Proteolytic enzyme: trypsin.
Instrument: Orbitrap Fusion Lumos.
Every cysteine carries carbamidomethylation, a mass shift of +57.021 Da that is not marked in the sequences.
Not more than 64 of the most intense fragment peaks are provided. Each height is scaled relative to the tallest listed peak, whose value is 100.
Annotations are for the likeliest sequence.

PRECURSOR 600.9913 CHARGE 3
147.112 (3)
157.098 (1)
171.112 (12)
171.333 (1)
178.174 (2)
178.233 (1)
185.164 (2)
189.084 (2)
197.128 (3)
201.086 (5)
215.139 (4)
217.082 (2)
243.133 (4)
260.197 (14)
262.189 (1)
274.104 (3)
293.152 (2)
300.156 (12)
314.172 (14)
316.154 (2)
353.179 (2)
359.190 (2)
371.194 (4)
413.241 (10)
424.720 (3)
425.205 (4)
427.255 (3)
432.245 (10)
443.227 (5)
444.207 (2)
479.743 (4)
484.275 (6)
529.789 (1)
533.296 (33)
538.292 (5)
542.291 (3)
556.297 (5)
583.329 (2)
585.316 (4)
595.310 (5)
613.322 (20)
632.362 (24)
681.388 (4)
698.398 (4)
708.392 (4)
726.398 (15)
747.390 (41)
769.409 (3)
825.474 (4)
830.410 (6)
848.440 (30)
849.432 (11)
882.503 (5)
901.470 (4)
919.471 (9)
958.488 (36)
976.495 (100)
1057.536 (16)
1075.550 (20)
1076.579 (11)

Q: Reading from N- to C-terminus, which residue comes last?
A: Lysine [K].

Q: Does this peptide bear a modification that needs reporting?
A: Nope.

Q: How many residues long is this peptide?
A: It contains 18 residues.

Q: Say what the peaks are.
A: y1 = 147.112; int(VG) = 157.098; b2 = 171.112; int(AE) = 201.086; int(LE-CO) = 215.139; int(TD) = 217.082; int(LE) = 243.133; y2 = 260.197; int(TGD) = 274.104; b3 = 300.156; int(ELA) = 314.172; b4 = 413.241; y8^2 = 424.720; int(LELA) = 427.255; y4 = 432.245; y10-H2O^2 = 479.743; b5 = 484.275; y5 = 533.296; y11^2 = 538.292; precursor-NH3^3 = 595.310; b6 = 613.322; y6 = 632.362; b7-H2O = 708.392; b7 = 726.398; y7 = 747.390; b8 = 825.474; y8-H2O = 830.410; y8 = 848.440; b9 = 882.503; y9-H2O = 901.470; y9 = 919.471; y10-H2O = 958.488; y10 = 976.495; y11-H2O = 1057.536; y11 = 1075.550

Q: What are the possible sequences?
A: GLELAEIVGATDVTGDIK - 99%

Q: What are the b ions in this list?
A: b2, b3, b4, b5, b6, b7, b8 and b9.

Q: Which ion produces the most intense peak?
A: Peak at m/z 976.495, assigned y10: the last 10 residues (GATDVTGDIK), charge 1+.

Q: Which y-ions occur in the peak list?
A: y1, y2, y4, y5, y6, y7, y8, y9, y10 and y11.